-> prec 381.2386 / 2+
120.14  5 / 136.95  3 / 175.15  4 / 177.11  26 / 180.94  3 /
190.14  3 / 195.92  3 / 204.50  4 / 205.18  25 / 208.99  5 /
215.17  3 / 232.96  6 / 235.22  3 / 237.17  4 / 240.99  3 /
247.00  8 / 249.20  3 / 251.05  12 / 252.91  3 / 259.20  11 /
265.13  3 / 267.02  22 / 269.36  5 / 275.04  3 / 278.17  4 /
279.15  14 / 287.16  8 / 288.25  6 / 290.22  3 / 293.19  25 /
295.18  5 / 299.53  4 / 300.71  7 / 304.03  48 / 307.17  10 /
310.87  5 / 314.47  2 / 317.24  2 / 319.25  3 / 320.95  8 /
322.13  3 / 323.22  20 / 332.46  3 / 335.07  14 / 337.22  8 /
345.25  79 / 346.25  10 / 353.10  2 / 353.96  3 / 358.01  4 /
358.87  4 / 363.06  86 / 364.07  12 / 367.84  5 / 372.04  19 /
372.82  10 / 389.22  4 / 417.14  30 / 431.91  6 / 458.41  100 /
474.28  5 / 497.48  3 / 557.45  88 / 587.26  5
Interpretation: GFVIGIR - secure
Chemical formula: C36H60N10O8 | Error: +4.1 ppm | Share of listed intensity explained: 47% | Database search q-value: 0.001 | Order taken from the database: G1-F2
Assignments: 175.15 y1 +R, 288.25 y2 +I, 345.25 y3 +G, 458.41 y4 +I, 557.45 y5 +V, 279.15 y5^2, 205.18 b2 +GF, 304.03 b3 +V, 474.28 b5 +IG, 177.11 a2, 120.14 immonium F

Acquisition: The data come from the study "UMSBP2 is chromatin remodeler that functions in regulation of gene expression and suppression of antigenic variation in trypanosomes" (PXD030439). organism=Trypanosoma brucei. The study examines whether the Trypanosoma brucei zinc-finger protein UMSBP2 acts as a chromatin remodeler. Proteins binding UMSBP2 were captured from cell lysate on an affinity column carrying UMSBP2, eluted with high salt, separated by SDS-PAGE, and gel bands were identified by LC-MS/MS. Cell lysate passed over TbUMSBP2 affinity column; high-salt eluates separated by SDS-PAGE, bands excised and trypsin-digested; peptides analysed by LC-MS/MS on LTQ Orbitrap. Sample details: material: cell lysate; treatment: affinity pull-down with TbUMSBP2 bait; extract: high-salt eluate, SDS-PAGE gel band, tryptic digest. Digestion was done with trypsin. Precursors were fragmented using CID; instrument: LTQ Orbitrap. Low-resolution MS/MS; allow 0.5 m/z on fragment masses.